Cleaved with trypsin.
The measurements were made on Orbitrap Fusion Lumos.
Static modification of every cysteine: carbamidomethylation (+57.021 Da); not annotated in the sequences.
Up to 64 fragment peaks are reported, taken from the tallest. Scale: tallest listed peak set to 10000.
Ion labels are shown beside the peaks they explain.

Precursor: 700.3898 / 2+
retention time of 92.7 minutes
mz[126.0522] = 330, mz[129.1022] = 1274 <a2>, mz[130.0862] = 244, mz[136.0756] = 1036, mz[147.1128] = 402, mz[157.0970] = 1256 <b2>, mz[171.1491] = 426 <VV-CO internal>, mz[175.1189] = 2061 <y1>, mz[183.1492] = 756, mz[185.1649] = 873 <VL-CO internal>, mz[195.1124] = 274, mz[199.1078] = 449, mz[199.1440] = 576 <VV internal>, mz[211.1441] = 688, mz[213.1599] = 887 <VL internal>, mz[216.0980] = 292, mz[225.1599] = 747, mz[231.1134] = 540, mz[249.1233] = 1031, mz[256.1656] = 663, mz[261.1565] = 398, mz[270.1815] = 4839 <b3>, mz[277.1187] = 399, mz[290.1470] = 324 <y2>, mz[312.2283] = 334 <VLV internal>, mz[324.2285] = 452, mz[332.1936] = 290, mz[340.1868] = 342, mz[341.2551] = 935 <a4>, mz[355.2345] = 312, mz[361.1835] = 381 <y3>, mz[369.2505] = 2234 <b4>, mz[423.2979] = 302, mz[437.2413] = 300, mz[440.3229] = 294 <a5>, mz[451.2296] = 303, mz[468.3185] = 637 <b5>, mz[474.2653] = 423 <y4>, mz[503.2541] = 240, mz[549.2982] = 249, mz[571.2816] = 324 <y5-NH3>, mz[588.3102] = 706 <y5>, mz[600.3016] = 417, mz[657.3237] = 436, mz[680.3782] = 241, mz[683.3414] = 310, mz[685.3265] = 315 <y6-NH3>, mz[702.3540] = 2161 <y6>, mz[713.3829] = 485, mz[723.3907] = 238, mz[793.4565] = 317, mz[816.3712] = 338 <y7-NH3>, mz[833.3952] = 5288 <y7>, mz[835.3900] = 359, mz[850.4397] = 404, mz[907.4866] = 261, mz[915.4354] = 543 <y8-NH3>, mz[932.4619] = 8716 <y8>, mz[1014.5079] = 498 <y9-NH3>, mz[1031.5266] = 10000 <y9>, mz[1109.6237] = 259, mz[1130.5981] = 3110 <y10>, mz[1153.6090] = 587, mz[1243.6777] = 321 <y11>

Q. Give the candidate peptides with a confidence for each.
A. GVLVVVMNNLADR - almost certain, 99%